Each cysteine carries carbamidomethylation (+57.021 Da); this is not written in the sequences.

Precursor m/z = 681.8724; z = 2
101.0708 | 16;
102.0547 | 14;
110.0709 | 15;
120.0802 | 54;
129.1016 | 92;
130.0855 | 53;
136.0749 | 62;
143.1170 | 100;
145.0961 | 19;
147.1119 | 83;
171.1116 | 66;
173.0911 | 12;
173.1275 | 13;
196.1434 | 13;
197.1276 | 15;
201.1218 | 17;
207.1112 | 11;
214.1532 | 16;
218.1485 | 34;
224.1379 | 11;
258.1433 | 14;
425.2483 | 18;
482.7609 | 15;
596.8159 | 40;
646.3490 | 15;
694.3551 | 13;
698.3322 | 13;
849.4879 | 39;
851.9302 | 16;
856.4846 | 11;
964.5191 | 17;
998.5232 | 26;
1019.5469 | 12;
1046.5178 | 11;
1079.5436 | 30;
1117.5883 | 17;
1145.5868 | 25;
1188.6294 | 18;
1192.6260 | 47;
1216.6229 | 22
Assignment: AVLDDIRSGAFAK
Estimated confidence: almost certain, 99%
Could also be: none in contention
Elemental formula: C60H99N17O19; Theoretical neutral mass: 1361.7303 Da; Precursor mass error: -0.0 ppm; Bonds covered: 8 of 12; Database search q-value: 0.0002; Residues the ladder does not order: I6-A10
Identified fragments:
120.0802	immonium F
129.1016	y1-H2O+
130.0855	y1-NH3+
143.1170	a2+
147.1119	y1+
171.1116	b2+
201.1218	y2-NH3+
218.1485	y2+
425.2483	y8++
482.7609	y9++
596.8159	y11++
646.3490	y12++
849.4879	y8+
964.5191	y9+
998.5232	b10+
1079.5436	y10+
1117.5883	a11+
1145.5868	b11+
1188.6294	a12+
1192.6260	y11+
1216.6229	b12+

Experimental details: Palaeoproteomic analysis of dental calculus from premodern commoners buried in an urban cemetery, used to identify dietary proteins and assess the accessibility of food items. Calculus from each individual was extracted separately, and EDTA and pellet fractions were analysed by LC-MS/MS alongside bone collagen stable isotope analysis. Recorded for this sample: organism: Homo sapiens; material: dental calculus (archaeological). enzyme=trypsin. Fragmentation by HCD; spectra measured on Q Exactive Plus.